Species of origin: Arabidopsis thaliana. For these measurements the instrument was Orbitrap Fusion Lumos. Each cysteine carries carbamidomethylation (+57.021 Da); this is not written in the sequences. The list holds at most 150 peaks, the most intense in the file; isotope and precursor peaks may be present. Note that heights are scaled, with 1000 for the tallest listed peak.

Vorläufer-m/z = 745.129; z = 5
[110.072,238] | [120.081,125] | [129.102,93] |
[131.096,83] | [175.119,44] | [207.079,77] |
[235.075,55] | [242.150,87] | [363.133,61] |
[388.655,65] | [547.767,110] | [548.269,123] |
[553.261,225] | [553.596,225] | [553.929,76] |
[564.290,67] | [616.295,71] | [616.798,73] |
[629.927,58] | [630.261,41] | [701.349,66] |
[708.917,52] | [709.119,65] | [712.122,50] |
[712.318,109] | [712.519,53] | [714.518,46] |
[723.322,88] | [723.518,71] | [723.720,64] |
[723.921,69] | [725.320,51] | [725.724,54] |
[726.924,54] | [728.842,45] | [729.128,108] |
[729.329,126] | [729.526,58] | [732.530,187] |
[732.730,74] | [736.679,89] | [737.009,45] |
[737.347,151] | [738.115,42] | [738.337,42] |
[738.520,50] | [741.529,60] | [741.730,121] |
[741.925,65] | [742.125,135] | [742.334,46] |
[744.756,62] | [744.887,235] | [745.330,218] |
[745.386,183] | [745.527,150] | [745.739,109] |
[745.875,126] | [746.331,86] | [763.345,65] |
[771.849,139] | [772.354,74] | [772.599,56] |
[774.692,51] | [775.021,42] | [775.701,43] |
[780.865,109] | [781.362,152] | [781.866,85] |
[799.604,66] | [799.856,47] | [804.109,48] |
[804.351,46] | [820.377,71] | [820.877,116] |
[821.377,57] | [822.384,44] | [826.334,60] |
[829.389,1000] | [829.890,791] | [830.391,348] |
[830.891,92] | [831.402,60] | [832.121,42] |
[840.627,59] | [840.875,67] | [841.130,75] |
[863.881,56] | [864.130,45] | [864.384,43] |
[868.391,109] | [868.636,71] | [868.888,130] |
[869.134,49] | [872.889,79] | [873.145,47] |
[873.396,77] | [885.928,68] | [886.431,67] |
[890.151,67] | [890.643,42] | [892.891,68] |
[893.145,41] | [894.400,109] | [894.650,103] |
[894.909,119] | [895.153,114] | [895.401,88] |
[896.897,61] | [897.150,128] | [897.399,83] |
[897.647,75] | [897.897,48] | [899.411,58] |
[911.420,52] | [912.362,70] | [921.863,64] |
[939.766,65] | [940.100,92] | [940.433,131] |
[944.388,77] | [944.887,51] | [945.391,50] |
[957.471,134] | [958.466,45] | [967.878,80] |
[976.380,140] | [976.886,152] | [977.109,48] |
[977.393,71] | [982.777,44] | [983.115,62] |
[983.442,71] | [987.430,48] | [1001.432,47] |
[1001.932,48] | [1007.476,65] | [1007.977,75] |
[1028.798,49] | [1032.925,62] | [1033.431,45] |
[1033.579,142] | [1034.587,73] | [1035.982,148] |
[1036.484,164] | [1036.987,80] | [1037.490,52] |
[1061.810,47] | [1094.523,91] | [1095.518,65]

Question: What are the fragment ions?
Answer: 175.119 = y1 +R, 564.290 = y4 +FQN, 701.349 = y5 +H, 957.471 = y7 +QQ, 1094.523 = y8 +H, 547.767 = y8++, 616.295 = y9++ +H, 737.347 = y11++ +NQ, 780.865 = y12++ +S, 553.261 = y13+++ +P, 885.928 = y14++ +L, 1007.476 = y16++ +DQ, 1035.982 = y17++ +G, 736.679 = y18+++ +H, 774.692 = y19+++ +N, 939.766 = y23+++, 982.777 = y24+++ +E, 235.075 = b2 +M[Oxidation]S, 363.133 = b3 +Q, 388.655 = b6++ +FEH, 826.334 = b13++, 912.362 = b15++ +GD, 976.380 = b16++ +Q, 1032.925 = b17++ +L, 728.842 = y11-NH3++, 771.849 = y12-H2O++, 820.377 = y13-H2O++, 820.877 = y13-NH3++, 967.878 = b16-NH3++, 207.079 = a2, 741.529 = precursor-H2O^5, 741.730 = precursor-NH3^5, 242.150 = int QL, 110.072 = imm. H, 120.081 = imm. F, 548.269 = y8++ iso1, 553.596 = y13+++ iso1, 553.929 = y13+++ iso2, 616.798 = y9++ iso1, 737.009 = y18+++ iso1, 741.925 = precursor-NH3^5 iso1, 742.125 = precursor-NH3^5 iso2, 742.334 = precursor-NH3^5 iso3, 772.354 = y12-H2O++ iso1, 775.021 = y19+++ iso1, 781.362 = y12++ iso1, 781.866 = y12++ iso2, 821.377 = y13-NH3++ iso1, 886.431 = y14++ iso1, 940.100 = y23+++ iso1, 940.433 = y23+++ iso2, 958.466 = y7 iso1, 976.886 = b16++ iso1, 977.393 = b16++ iso2, 983.115 = y24+++ iso1, 983.442 = y24+++ iso2, 1007.977 = y16++ iso1, 1033.431 = b17++ iso1, 1036.484 = y17++ iso1, 1036.987 = y17++ iso2, 1037.490 = y17++ iso3, 1095.518 = y8 iso1

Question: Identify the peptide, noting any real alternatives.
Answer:
  M[Oxidation]SQFEHESNFFNHGDQLPSNQHHQQHFQNR: very high